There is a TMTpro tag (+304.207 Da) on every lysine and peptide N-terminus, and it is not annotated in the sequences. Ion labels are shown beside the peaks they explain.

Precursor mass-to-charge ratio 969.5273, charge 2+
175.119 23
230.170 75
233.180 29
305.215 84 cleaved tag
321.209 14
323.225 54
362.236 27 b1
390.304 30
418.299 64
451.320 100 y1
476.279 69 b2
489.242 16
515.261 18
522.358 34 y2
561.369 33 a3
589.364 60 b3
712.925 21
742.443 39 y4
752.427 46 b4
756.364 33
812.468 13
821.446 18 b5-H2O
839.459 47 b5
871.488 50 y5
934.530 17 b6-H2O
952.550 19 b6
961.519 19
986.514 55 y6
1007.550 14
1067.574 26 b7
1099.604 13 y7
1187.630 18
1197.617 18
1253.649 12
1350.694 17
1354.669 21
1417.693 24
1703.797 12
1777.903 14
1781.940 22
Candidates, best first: {"GNIYSLN[+0.9840]EGYAK": "99%"}
Modifications: deamidation on N7; Elemental formula: C75[13C]14H138N16[15N]4O27; Calculated monoisotopic mass: 1937.0391 Da; Intensity explained: 56%; Bond coverage: 10 of 11; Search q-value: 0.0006; Order not shown by the fragments: G9-Y10

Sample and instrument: This one is from Mus musculus. Recorded for this sample: strain: C57BL/6J; genotype: wild type; mixed in run: ages 6, 15, 24 and 30 months. For digestion, trypsin was used. Instrument: Orbitrap Fusion Lumos.